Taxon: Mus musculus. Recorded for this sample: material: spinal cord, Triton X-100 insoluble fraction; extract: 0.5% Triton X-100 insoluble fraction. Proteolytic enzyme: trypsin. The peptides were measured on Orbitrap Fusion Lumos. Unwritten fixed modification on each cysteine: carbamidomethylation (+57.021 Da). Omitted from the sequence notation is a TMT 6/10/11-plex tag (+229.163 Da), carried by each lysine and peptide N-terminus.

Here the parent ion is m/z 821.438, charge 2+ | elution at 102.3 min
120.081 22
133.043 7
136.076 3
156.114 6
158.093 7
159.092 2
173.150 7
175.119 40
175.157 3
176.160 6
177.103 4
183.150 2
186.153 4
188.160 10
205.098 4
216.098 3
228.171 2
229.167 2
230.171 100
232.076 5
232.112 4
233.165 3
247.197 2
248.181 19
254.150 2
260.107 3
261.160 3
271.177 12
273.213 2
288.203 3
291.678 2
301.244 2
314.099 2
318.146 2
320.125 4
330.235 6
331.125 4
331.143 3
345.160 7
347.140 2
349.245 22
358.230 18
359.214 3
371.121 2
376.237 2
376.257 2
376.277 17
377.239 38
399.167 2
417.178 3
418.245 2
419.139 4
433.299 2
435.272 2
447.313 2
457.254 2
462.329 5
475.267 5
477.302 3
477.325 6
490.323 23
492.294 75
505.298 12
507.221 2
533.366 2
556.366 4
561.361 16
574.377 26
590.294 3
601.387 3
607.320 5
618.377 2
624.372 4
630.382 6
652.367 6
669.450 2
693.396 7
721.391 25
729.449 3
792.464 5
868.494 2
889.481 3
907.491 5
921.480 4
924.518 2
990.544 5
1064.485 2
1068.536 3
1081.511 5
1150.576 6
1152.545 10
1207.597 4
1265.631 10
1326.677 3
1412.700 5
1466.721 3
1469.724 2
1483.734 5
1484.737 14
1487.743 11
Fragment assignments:
175.119 y1
288.203 y2
435.272 y3
492.294 y4
607.320 y5
921.480 y8
1081.511 y9
1152.545 y10
1265.631 y11
377.239 b1
490.323 b2
561.361 b3
721.391 b4
907.491 b6
1150.576 b8
1207.597 b9
158.093 y1-NH3
271.177 y2-NH3
418.245 y3-NH3
475.267 y4-NH3
590.294 y5-NH3
1064.485 y9-NH3
889.481 b6-H2O
349.245 a1
462.329 a2
533.366 a3
693.396 a4
177.103 int. GF-CO
205.098 int. GF
216.098 int. SQ
232.076 int. AC
232.112 int. CV-CO
233.165 int. FL-CO
260.107 int. CV
261.160 int. FL
320.125 int. DGF
331.125 int. SQD
331.143 int. ACV
345.160 int. LAC
347.140 int. CVS
120.081 imm F
133.043 imm C(cam)
230.171 whole tag
Peptide: FLACVSQDGFLR, probability 0.99
PTMs: only the fixed ones; Theoretical neutral mass: 1640.8548 Da; Matched intensity: 65%; Bonds covered: 10 of 11; Order not shown by the fragments: V5-S6
Probably mixed in: QFFPFGDPTK, 2+, precursor 821.46. Ions: y1 376.277, y2 477.325, b2 505.298, y3 574.377, b3 652.367, y7 990.544, b7 1068.536